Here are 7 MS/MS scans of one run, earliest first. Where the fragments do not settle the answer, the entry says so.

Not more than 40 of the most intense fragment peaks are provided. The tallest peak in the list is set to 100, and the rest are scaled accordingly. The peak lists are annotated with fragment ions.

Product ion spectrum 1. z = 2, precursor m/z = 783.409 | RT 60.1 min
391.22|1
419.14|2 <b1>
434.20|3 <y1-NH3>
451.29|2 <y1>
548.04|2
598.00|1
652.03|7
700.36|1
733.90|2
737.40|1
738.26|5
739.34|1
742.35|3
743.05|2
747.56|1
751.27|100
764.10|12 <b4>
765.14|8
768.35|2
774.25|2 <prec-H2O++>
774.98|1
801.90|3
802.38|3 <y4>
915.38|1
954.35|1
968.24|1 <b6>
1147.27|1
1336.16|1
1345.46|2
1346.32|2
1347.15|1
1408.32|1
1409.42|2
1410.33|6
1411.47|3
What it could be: {"[+304.2071]-NETDGFM[+15.9949]K[+304.2071]": "70%", "another sequence or form": "30%"}

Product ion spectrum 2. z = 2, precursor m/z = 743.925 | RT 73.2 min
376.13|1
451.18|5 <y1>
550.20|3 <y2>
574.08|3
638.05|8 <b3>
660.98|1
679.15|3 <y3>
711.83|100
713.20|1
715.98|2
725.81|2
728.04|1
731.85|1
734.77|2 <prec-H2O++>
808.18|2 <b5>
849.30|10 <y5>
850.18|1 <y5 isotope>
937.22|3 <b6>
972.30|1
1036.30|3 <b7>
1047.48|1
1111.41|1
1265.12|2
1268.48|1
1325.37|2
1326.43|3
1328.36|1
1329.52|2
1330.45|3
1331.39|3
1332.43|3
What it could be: {"[+304.2071]-AM[+15.9949]DGIEVK[+304.2071]": "99%"}

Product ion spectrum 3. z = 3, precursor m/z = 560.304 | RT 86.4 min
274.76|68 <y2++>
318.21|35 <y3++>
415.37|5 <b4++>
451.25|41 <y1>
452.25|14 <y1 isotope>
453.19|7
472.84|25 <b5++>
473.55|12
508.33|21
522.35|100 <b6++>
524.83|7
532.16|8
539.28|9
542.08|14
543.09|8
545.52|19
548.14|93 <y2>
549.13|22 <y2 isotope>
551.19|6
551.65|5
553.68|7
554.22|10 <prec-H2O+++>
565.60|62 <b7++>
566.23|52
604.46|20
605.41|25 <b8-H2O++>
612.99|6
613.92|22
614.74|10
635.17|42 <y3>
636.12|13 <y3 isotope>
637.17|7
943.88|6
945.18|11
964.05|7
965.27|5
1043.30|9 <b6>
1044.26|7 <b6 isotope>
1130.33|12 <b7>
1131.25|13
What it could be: {"[+304.2071]-VDYM[+15.9949]DVSPK[+304.2071] as its M+1 isotope": "40%", "another sequence or form": "60%"}

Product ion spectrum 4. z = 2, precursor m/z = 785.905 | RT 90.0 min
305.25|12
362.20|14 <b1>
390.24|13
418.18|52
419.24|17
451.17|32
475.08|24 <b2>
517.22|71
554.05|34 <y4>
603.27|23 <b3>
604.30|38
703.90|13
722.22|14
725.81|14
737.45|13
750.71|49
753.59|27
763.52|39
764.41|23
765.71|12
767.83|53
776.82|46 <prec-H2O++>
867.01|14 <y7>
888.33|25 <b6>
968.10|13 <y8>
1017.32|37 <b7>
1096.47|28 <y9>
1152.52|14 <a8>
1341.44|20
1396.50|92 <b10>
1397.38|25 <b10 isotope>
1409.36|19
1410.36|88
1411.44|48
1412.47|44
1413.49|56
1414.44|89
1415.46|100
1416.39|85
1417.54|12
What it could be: {"[+304.2071]-GIQTALEM[+31.9898]TDR": "85%", "another sequence or form": "15%"}

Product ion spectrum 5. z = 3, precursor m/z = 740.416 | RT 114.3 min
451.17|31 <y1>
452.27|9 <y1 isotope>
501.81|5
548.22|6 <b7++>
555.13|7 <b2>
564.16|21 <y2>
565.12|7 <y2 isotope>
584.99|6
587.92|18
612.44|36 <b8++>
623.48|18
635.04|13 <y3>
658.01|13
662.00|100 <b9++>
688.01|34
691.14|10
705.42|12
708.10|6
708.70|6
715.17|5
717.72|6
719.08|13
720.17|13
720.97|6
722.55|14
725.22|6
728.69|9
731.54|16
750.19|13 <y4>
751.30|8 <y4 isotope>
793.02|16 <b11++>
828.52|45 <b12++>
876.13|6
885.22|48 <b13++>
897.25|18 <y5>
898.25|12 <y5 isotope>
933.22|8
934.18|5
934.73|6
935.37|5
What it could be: {"[+304.2071]-HLPAQDEQVFN[+0.9840]AIK[+304.2071]": "98%"}

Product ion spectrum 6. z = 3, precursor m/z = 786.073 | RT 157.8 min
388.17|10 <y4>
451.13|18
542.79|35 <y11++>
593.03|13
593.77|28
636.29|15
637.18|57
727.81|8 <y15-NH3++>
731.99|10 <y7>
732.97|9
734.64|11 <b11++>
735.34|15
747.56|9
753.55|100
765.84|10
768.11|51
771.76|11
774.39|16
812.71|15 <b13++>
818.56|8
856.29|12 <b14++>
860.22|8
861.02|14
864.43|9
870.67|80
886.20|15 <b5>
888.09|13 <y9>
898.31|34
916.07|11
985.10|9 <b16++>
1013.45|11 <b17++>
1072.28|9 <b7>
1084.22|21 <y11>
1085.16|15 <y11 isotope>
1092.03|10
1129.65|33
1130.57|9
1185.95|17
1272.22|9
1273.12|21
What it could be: {"[+304.2071]-GDVYFADLSPVVGSEQGGVR": "90%"}

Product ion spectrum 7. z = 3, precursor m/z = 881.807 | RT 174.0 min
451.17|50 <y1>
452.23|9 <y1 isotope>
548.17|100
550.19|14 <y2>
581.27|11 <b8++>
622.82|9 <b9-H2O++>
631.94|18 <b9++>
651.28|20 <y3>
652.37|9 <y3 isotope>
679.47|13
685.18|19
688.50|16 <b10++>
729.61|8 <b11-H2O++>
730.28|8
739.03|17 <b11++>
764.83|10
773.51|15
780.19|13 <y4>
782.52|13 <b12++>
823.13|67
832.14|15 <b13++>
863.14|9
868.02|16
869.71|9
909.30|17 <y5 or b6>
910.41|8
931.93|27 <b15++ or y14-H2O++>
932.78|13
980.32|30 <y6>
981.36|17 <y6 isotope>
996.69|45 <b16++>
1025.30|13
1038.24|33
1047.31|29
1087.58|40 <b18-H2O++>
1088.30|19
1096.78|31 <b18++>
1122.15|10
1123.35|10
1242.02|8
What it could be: {"[+304.2071]-GAVTEFDHTLTSVAEETVK[+304.2071] as its M+1 isotope": "99%"}

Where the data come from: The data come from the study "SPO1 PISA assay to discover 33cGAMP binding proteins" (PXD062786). Organism(s): Bacillus phage SPO1. Sample conditions: material: phage-infected cell lysate; extract: soluble protein after heat treatment (PISA); multiplexed conditions: buffer control, 3′3′-cGAMP 200 µM, 3′3′-cGG 200 µM; heat gradient 48–58 °C. Proteins were subjected to digestion with trypsin. Which instrument and fragmentation? Orbitrap Eclipse and CID. Expect fragment mass errors of up to 0.5 m/z.